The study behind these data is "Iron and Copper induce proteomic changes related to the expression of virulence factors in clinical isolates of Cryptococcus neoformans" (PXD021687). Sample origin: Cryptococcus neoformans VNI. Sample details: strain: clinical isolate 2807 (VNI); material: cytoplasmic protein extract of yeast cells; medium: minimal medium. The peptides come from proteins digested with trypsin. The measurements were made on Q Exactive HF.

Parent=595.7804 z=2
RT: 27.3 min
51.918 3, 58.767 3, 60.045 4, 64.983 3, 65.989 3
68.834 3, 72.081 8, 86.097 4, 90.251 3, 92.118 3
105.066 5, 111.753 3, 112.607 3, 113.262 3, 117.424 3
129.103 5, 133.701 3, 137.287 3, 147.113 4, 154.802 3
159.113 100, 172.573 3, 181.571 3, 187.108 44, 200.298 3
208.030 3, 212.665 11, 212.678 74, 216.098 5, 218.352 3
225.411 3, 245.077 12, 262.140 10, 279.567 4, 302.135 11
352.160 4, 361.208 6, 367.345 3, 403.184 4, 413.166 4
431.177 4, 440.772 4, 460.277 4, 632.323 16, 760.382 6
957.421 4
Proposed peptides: {"SVDEQGDVVDK": 0.99}
Mods: none
Chemical formula: C48H79N13O22
Intensity explained: 58%
Bond coverage: 8 of 10
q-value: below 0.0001
Protein: DUF6987 domain-containing protein (CNAG_00848, J9VK61)
Protein positions: 627-637
Organism: Cryptococcus neoformans
Ion assignments:
60.05	a1+
72.08	imm(V)
129.10	y1-H2O+
147.11	y1+
159.11	a2+
187.11	b2+
245.08	internal DE
262.14	y2+
302.14	b3+
361.21	y3+
403.18	a4+
413.17	b4-H2O+
431.18	b4+
460.28	y4+
632.32	y6+
760.38	y7+